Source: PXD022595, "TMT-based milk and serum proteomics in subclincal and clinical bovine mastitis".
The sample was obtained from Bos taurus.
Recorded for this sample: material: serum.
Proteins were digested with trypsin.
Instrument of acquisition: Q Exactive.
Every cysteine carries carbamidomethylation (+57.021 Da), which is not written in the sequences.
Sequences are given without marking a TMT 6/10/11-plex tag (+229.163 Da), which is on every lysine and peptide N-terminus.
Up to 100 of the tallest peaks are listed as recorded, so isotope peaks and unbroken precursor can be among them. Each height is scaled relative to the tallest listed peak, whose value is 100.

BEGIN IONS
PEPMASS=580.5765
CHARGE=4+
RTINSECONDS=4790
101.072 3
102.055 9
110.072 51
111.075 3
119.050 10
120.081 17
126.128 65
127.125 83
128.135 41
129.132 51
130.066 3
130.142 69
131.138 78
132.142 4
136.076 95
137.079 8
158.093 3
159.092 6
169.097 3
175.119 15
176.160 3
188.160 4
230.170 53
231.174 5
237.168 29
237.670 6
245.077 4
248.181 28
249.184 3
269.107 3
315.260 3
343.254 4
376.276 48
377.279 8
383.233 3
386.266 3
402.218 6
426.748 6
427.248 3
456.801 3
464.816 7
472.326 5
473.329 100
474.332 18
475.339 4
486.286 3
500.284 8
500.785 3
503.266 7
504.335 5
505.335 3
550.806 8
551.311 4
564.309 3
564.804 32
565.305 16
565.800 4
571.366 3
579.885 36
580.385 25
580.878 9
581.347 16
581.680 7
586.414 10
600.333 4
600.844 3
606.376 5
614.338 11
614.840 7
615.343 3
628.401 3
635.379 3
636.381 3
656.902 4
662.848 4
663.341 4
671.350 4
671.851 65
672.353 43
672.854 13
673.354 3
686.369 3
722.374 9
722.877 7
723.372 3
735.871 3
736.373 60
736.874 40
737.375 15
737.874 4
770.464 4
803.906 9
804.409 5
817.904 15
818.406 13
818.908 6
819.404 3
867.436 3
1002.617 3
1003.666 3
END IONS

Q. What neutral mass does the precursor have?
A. 2318.277 Da, obtained as 4 × (m/z − 1.00728).

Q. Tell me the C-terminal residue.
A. That is lysine (K).

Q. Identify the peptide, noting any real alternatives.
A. RIEHSFEVDEYVLPK (very strong)

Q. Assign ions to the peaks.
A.
- y1, 376.28
- y2, 473.33
- y2^2, 237.17
- y3, 586.41
- b3, 628.40
- b4^2, 383.23
- b5^2, 426.75
- b6^2, 500.28
- b7^2, 564.80
- b8^2, 614.34
- b9^2, 671.85
- b10^2, 736.37
- b11^2, 817.90
- b12^2, 867.44
- b9-18^2, 662.85
- b9-17^2, 663.34
- internal-DE, 245.08
- immonium E, 102.06
- immonium H, 110.07
- immonium F, 120.08
- immonium Y, 136.08
- cleaved tag, 230.17
- reporter, 126.13
- reporter, 127.13
- reporter, 128.14
- reporter, 129.13
- reporter, 130.14
- reporter, 131.14
- immonium H iso1, 111.08
- reporter iso1, 132.14
- immonium Y iso1, 137.08
- cleaved tag iso1, 231.17
- y2^2 iso1, 237.67
- y1 iso1, 377.28
- b5^2 iso1, 427.25
- y2 iso1, 474.33
- y2 iso2, 475.34
- b6^2 iso1, 500.79
- b7^2 iso1, 565.31
- b8^2 iso1, 614.84
- b8^2 iso2, 615.34
- b9^2 iso1, 672.35
- b9^2 iso2, 672.85
- b9^2 iso3, 673.35
- b10^2 iso1, 736.87
- b10^2 iso2, 737.38
- b10^2 iso3, 737.87
- b11^2 iso1, 818.41
- b11^2 iso2, 818.91
- b11^2 iso3, 819.40